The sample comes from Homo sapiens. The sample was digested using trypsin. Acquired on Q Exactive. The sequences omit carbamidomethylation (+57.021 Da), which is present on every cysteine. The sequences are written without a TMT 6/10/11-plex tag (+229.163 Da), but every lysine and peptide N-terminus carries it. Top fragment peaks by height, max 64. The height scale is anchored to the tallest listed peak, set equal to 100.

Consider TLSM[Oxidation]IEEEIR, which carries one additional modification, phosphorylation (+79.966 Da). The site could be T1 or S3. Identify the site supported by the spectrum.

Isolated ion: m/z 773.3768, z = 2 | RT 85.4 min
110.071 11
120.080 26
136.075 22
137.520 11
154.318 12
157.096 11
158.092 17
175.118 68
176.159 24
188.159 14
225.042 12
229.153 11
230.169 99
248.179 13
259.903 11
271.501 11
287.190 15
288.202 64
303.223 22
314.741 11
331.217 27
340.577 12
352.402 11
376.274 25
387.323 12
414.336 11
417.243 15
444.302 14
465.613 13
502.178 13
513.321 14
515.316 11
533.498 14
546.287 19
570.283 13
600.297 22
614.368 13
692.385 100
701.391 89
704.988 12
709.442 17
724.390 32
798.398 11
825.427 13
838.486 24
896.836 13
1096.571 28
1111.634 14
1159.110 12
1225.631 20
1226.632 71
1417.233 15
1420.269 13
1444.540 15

b1 at 331.217 and b2 at 444.302 will fit S3 but will not fit T1. Result: site S3, TLS[Phospho]M[Oxidation]IEEEIR.

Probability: 0.99
Peak labels: 158.09 (y1-NH3), 175.12 (y1), 230.17 (whole tag), 288.20 (y2), 303.22 (a1), 331.22 (b1), 417.24 (y3), 444.30 (b2), 513.32 (b3-H3PO4), 546.29 (y4), 724.39 (parent-H3PO4++)